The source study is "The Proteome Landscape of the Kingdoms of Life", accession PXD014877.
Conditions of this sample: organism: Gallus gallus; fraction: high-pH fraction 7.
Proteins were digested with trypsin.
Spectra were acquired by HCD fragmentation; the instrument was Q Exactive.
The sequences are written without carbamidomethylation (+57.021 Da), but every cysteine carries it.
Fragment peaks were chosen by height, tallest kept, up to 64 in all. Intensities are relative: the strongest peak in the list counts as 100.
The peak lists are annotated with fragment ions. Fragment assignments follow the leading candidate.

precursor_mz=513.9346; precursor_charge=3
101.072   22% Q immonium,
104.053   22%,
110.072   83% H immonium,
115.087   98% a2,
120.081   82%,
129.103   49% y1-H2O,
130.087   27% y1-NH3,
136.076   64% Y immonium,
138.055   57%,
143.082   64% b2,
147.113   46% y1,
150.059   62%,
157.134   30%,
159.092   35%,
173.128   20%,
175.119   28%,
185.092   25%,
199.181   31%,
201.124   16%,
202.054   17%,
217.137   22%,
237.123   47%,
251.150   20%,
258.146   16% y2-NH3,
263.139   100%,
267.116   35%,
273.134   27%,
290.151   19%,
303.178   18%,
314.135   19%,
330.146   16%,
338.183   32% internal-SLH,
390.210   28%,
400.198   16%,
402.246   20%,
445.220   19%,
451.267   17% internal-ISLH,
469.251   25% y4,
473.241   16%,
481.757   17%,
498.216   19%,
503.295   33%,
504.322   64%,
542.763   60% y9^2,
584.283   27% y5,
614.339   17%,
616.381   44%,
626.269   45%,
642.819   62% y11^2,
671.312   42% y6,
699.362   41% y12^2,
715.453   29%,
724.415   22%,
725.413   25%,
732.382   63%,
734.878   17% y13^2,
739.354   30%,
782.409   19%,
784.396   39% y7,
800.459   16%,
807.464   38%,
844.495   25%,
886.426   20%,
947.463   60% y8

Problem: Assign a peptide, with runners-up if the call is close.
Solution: {"AAISLHYLSN(deam)GHQK": "98%"}

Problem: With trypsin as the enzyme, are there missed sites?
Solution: None were missed.

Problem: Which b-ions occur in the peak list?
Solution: b2.

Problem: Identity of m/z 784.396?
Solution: mz=784.396; ion=y7; description=the last 7 residues (LSNGHQK), charge 1+